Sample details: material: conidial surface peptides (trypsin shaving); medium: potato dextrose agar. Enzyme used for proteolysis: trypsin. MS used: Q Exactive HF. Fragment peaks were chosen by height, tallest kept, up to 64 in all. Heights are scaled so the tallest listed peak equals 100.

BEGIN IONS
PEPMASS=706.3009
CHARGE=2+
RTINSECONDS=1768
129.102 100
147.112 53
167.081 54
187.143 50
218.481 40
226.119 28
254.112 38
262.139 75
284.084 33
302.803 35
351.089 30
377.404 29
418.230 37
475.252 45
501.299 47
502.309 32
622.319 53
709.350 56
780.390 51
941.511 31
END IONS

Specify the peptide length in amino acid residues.
The peptide has 14 residues.

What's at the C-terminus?
Lysine, K.

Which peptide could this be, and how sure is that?
EGDNSEASFGGVDK (prob. 0.99)

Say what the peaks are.
129.102: y1-H2O
262.139: y2
709.350: y7
622.319: y6
147.112: y1
780.390: y8
475.252: y5
418.230: y4
284.084: b3-H2O

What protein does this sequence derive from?
Vacuolar protease A (pep2, O42630, Aspergillus fumigatus), residues 232 to 245 (shared; other genes: 4).

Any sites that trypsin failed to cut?
No missed sites.

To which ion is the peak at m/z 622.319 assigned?
Ion: y6. m/z: 622.319. Corresponds to the last 6 residues (FGGVDK), charge 1+.